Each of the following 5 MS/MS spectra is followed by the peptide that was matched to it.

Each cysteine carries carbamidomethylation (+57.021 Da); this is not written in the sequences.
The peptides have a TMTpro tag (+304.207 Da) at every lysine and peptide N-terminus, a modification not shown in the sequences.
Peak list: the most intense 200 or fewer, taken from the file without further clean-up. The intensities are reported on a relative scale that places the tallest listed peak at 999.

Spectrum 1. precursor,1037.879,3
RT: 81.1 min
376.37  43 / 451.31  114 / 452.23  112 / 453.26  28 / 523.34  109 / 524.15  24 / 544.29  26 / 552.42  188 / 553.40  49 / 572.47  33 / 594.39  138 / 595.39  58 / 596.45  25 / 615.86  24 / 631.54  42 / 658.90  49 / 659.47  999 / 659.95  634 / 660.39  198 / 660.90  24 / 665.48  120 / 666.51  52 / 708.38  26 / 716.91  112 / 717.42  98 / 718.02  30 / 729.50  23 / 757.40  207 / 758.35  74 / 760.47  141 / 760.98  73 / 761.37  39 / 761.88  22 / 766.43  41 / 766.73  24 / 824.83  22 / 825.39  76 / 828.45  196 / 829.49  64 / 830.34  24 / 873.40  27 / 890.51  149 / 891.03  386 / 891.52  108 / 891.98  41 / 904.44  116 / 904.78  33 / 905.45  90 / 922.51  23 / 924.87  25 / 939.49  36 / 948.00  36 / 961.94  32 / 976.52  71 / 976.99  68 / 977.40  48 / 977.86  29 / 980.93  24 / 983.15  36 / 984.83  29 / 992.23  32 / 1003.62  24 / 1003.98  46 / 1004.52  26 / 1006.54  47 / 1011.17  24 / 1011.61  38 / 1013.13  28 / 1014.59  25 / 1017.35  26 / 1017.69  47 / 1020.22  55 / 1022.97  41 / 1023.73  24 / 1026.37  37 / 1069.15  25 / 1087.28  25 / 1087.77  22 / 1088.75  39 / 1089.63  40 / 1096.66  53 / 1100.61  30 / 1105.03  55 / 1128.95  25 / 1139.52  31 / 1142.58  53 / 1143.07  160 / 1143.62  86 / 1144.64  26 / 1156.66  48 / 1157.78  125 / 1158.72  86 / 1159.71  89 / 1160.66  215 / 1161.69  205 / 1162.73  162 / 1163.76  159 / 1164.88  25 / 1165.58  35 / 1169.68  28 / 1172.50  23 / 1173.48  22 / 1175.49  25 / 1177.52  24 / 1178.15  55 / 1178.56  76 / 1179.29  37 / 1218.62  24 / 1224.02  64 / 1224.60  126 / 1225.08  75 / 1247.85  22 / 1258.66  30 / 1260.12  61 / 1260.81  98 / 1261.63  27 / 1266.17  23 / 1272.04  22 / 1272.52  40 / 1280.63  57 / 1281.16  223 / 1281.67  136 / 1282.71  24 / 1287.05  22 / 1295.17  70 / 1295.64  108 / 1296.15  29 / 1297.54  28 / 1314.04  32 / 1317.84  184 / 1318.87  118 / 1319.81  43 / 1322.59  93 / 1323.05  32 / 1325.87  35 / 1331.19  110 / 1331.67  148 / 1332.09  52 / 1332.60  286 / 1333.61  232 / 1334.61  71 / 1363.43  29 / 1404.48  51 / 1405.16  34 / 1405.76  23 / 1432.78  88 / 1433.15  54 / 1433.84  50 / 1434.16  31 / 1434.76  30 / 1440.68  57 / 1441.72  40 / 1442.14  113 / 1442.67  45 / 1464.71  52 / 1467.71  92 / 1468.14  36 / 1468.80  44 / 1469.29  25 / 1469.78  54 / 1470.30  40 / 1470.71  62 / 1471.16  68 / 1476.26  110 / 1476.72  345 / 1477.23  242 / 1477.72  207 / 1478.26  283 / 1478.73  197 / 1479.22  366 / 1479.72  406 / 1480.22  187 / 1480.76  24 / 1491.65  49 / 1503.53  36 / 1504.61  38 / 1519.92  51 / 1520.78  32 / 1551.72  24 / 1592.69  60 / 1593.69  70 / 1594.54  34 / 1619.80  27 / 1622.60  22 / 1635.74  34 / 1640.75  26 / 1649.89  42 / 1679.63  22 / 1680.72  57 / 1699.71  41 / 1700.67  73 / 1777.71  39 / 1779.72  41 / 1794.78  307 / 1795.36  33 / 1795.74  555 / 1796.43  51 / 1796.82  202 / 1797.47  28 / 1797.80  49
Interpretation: FAAYFQQGDMESN[+0.9840]GKYITK
Posterior probability: 99%
Fragment annotation:
  451.31 y1+
  523.34 b2+
  524.15 b2+ iso1
  552.42 y2+
  553.40 y2+ iso1
  594.39 b3+
  595.39 b3+ iso1
  659.47 y6++
  665.48 y3+
  666.51 y3+ iso1
  716.91 y7++
  757.40 b4+
  758.35 b4+ iso1
  760.47 y8++
  828.45 y4+
  829.49 y4+ iso1
  890.51 y10++
  904.44 b5+
  1143.62 b7-NH3+
  1144.64 b7-NH3+ iso1
  1160.66 b7+
  1260.81 y5+
  1261.63 y5+ iso1
  1295.64 y17++
  1317.84 y6+
  1318.87 y6+ iso1
  1332.60 b9+
  1333.61 b9+ iso1
  1432.78 y7+
  1519.92 y8+
  1520.78 y8+ iso1
  1592.69 b11+
  1593.69 b11+ iso1
  1794.78 b13+

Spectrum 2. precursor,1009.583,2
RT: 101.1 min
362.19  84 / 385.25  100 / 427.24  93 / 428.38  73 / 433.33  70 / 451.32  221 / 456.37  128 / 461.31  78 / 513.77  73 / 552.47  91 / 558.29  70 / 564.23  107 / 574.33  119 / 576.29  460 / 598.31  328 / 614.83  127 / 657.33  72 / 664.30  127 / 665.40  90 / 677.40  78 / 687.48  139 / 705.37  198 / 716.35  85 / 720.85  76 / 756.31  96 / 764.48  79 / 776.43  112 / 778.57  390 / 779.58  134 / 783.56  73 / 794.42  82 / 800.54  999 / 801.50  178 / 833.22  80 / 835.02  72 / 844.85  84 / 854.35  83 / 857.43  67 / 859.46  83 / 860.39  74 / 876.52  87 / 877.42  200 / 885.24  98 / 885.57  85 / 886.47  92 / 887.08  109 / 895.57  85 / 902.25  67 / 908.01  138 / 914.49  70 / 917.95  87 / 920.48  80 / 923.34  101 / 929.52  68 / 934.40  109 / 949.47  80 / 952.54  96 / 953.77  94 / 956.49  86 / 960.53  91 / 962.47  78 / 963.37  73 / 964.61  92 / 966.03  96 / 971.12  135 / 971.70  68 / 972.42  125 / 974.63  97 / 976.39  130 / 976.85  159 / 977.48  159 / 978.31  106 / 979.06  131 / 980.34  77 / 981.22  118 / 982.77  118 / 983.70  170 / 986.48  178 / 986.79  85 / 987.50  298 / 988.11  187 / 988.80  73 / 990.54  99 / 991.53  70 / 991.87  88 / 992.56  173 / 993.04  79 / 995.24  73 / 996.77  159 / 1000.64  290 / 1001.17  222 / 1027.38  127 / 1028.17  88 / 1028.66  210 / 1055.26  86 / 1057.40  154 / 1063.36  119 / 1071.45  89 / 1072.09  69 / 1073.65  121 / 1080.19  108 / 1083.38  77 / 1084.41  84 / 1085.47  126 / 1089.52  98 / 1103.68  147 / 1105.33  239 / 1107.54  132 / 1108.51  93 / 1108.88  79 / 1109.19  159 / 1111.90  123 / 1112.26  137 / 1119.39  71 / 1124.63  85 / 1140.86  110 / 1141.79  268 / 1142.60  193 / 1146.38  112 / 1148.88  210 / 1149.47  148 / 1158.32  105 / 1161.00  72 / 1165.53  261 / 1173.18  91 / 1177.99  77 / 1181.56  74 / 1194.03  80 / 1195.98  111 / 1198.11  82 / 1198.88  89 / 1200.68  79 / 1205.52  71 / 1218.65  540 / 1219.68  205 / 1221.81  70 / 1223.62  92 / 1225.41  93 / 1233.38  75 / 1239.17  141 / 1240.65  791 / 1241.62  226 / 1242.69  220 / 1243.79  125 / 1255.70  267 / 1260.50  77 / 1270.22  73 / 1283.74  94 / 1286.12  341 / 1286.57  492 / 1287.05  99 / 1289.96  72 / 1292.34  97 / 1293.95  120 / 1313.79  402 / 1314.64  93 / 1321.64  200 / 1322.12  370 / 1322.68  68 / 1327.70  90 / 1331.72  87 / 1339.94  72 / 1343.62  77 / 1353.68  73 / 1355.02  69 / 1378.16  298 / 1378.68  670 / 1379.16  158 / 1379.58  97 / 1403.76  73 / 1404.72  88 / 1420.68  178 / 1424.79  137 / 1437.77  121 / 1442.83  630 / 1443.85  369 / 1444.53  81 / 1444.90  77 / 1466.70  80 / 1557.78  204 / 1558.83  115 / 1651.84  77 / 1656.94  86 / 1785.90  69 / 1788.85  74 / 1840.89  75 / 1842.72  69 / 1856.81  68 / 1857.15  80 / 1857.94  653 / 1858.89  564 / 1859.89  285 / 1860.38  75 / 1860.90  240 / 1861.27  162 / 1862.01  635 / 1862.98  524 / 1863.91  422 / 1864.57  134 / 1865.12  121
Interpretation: GVDEATIIDILTK + a sodium ion in place of a proton (+21.982 Da) (site open)
Posterior probability: 90%
Fragment annotation:
  362.19 b1+
  451.32 y1+
  461.31 b2+
  552.47 y2+
  558.29 b3-H2O+
  576.29 b3+
  677.40 a4+
  705.37 b4+
  776.43 b5+
  778.57 y4+
  859.46 b6-H2O+
  877.42 b6+
  990.54 b7+
  991.53 b7+ iso1
  1000.64 precursor-H2O++
  1028.66 y6+
  1103.68 b8+
  1141.79 y7+
  1142.60 y7+ iso1
  1240.65 b9+
  1241.62 b9+ iso1
  1313.79 y9+
  1314.64 y9+ iso1
  1353.68 b10+
  1424.79 y10-H2O+
  1442.83 y10+
  1443.85 y10+ iso1
  1557.78 y11+
  1558.83 y11+ iso1
  1656.94 y12+

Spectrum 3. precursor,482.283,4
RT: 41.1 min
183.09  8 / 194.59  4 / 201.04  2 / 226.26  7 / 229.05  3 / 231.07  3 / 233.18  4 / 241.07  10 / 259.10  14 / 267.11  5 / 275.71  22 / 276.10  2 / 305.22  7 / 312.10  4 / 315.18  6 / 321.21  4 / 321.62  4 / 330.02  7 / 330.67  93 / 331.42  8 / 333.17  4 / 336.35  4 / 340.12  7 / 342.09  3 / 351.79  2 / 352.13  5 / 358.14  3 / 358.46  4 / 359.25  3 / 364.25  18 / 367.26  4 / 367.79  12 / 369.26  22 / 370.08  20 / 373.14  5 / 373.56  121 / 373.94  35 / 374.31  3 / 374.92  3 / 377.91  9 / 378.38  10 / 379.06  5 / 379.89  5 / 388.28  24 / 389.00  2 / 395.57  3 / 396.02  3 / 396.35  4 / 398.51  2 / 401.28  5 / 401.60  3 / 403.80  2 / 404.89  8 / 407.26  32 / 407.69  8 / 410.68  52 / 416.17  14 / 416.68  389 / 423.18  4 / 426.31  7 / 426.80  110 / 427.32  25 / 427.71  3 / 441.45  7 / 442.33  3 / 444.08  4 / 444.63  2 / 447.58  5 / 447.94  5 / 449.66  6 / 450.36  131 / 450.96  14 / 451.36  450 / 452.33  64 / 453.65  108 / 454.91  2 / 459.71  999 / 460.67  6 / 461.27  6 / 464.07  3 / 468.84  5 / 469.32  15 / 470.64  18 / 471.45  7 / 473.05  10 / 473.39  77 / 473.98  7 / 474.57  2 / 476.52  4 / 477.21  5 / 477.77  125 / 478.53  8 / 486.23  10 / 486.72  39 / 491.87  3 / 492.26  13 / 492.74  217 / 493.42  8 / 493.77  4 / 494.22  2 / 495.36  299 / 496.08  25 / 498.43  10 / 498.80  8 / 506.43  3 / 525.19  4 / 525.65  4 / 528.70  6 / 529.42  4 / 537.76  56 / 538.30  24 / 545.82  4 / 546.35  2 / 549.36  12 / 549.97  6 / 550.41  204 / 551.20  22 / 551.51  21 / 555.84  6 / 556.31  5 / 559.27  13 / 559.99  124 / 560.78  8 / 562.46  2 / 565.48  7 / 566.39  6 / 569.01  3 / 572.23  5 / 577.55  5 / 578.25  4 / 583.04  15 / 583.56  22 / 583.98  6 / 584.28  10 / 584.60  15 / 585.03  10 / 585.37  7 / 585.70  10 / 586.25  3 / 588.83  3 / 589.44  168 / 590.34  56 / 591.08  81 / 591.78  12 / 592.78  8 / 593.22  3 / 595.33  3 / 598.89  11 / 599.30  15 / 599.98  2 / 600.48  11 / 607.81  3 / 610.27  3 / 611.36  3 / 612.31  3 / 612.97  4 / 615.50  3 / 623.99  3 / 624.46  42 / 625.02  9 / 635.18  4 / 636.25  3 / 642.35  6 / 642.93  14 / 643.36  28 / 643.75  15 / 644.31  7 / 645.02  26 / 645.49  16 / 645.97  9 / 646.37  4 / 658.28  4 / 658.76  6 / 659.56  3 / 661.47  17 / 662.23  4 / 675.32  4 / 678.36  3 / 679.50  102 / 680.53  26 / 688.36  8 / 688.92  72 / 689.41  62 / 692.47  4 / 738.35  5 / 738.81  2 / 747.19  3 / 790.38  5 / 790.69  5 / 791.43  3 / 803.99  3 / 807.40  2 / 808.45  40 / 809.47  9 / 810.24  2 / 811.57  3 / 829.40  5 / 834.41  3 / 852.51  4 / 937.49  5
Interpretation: KN[+0.9840]HEEEVK
Posterior probability: 99%
Fragment annotation:
  275.71 y2++
  369.26 b1++
  373.56 b4+++
  416.68 b5+++
  426.80 b2++
  451.36 y1+
  452.33 y1+ iso1
  459.71 b6+++
  477.77 precursor-H2O++++
  492.74 b7+++
  495.36 b3++
  537.76 y6++
  550.41 y2+
  559.99 b4++
  624.46 b5++
  679.50 y3+
  680.53 y3+ iso1
  688.92 b6++
  808.45 y4+
  809.47 y4+ iso1

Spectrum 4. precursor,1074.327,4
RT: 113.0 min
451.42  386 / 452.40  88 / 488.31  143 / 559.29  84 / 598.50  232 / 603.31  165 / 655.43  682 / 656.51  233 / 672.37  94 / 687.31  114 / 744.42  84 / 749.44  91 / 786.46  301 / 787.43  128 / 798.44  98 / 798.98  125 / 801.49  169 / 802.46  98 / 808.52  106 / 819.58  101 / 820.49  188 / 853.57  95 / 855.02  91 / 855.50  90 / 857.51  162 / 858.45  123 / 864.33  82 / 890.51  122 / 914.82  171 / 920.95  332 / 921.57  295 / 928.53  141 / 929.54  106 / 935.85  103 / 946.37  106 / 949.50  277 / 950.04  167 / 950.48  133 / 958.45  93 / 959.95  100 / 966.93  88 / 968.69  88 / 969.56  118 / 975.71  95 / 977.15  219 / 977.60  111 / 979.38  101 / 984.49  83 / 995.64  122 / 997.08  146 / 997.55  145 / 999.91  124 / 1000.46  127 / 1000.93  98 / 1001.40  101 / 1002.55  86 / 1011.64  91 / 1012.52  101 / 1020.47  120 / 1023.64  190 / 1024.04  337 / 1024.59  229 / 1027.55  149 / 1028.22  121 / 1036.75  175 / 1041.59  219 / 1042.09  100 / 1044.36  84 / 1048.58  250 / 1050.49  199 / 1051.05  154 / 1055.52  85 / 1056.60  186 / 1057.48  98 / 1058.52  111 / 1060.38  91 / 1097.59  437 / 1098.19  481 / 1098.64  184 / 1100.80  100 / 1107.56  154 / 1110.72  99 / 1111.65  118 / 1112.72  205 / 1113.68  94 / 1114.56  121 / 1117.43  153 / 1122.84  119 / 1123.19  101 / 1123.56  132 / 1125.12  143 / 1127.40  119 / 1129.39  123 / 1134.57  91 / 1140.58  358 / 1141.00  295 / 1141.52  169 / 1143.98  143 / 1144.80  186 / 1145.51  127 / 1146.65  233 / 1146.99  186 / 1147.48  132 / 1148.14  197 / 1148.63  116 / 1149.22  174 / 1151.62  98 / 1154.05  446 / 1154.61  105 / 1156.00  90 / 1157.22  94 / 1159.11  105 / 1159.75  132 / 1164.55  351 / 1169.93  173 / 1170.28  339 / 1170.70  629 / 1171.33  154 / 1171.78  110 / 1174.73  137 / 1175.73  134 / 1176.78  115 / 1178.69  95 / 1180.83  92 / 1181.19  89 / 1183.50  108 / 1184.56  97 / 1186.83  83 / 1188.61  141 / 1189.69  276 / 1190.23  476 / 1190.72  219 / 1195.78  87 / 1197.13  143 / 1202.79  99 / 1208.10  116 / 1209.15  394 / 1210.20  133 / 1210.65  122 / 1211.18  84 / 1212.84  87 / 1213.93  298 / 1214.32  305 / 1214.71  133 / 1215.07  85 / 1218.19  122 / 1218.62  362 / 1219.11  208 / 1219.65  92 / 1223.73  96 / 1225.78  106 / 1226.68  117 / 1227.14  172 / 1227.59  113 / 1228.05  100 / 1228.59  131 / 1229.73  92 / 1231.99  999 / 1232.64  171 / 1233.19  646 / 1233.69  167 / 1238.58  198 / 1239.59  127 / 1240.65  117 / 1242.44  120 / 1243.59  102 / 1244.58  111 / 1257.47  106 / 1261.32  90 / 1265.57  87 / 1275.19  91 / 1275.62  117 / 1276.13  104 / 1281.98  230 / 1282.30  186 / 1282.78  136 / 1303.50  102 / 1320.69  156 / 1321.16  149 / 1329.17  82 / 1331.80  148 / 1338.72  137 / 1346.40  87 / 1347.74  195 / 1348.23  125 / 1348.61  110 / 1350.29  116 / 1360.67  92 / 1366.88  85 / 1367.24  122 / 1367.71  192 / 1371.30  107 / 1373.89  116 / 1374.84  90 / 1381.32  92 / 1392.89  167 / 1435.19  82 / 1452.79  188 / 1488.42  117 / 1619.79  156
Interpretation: NVVFSPYGVASVLAMLQLTTGGETQQQIQAAMGFK picked at isotope +1
Posterior probability: 85%
Fragment annotation:
  451.42 y1+
  452.40 y1+ iso1
  598.50 y2+
  655.43 y3+
  656.51 y3+ iso1
  786.46 y4+
  787.43 y4+ iso1
  857.51 y5+
  928.53 y6+
  929.54 y6+ iso1
  1056.60 y7+
  1057.48 y7+ iso1
  1097.59 b18++
  1111.65 b7+
  1338.72 b10+

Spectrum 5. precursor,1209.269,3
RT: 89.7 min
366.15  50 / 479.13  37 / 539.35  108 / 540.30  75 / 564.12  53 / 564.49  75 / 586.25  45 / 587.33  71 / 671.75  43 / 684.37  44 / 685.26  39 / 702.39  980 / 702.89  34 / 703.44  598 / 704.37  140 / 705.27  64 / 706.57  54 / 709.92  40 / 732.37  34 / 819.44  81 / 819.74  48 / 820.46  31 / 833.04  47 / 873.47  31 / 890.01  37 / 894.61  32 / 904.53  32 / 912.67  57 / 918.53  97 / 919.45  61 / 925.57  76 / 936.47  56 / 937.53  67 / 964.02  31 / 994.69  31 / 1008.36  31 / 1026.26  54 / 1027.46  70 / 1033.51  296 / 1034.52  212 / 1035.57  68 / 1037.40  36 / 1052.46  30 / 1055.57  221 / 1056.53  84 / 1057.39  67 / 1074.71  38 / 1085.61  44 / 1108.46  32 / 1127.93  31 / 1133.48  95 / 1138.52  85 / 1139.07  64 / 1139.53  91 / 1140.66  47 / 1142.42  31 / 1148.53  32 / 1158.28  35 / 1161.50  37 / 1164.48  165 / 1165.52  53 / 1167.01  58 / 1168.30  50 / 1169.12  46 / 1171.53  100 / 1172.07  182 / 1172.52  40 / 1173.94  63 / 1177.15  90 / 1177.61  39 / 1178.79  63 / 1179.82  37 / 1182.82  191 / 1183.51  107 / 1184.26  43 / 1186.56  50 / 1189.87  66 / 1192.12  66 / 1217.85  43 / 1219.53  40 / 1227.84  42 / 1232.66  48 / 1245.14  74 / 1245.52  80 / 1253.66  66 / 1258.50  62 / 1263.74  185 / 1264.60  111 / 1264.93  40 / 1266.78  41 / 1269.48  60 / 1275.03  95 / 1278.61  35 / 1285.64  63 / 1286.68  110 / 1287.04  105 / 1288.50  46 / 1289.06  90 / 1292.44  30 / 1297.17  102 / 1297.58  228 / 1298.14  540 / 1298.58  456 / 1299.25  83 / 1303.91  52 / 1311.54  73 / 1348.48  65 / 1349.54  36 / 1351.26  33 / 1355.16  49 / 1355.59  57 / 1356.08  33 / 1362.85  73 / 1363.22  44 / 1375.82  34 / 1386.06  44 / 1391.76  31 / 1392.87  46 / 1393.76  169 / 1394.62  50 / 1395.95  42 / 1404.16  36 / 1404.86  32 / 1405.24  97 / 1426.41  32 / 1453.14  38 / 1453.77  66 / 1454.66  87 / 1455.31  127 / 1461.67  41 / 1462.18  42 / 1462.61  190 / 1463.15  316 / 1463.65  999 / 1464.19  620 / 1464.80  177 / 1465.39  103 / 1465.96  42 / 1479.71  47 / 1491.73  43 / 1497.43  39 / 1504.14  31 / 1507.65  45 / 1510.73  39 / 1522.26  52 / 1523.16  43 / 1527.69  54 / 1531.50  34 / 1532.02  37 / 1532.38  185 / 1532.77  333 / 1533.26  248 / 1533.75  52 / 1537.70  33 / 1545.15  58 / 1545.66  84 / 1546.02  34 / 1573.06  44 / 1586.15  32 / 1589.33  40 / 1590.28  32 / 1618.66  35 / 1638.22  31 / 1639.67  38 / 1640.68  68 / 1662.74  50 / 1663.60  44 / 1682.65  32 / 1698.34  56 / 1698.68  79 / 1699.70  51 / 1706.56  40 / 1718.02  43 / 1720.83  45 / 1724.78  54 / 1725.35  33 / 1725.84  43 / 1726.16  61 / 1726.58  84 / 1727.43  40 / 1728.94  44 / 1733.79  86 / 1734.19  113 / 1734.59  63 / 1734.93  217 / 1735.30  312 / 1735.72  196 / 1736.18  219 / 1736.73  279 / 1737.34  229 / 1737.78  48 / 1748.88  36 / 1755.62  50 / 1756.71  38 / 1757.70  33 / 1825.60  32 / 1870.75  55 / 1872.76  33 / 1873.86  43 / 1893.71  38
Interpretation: SGDAAIVDMVPGKPMCVESFSDYPPLGR and a sodium ion in place of a proton (+21.982 Da), position not fixed by the fragments
Posterior probability: 90%
Fragment annotation:
  539.35 y5+
  702.39 y6+
  819.44 b6+
  904.53 y8+
  918.53 b7+
  919.45 b7+ iso1
  1033.51 b8+
  1034.52 b8+ iso1
  1133.48 y17++
  1138.52 y10+
  1164.48 b9+
  1165.52 b9+ iso1
  1245.52 b10-H2O+
  1263.74 b10+
  1264.60 b10+ iso1
  1297.58 y20++
  1405.24 b21++
  1463.15 b22++
  1726.58 b27++

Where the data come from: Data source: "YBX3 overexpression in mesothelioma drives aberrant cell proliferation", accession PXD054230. The specimen is from Homo sapiens. Experimental condition: material: cultured cells; mixed conditions: mesothelioma patient-derived cell lines 7T, 8T, 13T and healthy primary control cells. The protease here was trypsin. Mass spectrometer: Orbitrap Fusion Lumos. Fragmentation method: CID. Fragments were measured at unit resolution, so match them within 0.5 m/z.